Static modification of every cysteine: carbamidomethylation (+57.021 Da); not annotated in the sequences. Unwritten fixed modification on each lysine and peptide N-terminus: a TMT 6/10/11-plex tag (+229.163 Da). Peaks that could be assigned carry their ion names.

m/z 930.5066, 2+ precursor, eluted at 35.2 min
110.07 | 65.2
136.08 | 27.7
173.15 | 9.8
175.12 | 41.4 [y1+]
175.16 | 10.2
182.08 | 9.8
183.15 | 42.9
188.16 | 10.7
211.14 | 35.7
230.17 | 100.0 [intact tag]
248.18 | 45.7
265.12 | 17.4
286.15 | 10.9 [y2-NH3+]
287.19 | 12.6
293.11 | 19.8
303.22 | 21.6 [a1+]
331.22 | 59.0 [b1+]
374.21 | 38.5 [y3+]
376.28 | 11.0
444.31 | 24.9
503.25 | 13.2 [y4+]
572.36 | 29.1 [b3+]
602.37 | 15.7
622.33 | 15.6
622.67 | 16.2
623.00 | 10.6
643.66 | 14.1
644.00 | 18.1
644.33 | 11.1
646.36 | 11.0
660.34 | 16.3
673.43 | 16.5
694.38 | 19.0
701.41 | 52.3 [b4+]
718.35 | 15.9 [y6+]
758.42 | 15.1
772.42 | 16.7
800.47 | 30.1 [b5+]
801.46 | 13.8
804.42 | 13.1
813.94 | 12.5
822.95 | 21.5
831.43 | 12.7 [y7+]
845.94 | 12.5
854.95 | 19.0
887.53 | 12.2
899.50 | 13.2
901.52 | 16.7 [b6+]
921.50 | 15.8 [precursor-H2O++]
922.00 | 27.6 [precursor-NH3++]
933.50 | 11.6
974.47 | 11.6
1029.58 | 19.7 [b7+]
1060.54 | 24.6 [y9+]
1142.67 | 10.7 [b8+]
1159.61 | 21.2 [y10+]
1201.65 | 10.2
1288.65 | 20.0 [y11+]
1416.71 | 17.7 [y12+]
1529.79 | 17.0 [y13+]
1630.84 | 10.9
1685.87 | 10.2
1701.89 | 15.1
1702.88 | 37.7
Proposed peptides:
- TLQEVTQLSQEAQR [very strong, 99%]
Modifications: only the fixed ones
Formula: C75[13C]4H135N22[15N]O28
Theoretical neutral mass: 1858.9951 Da
Precursor error: +1.9 ppm
Share of listed intensity explained: 45%
Cleavages seen: 11 of 13
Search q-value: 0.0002
Looks chimeric with: SVEDAQDVSLALTQR, 2+, precursor 931.00. Ions: b4+ 660.34, y8+ 887.53, b7+ 974.47, y11+ 1201.65

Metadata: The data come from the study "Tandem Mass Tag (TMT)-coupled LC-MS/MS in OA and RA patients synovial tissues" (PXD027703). Species: Homo sapiens. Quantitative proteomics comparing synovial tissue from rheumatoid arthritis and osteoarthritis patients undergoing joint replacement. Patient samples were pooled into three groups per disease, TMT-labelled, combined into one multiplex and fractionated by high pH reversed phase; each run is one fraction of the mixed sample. Conditions of this sample: run type: fraction series; material: synovial tissue; mixed groups: rheumatoid arthritis pools and osteoarthritis pools; extract: high pH reversed-phase peptide fraction. Enzyme: trypsin. Fragmentation: HCD; instrument: Q Exactive.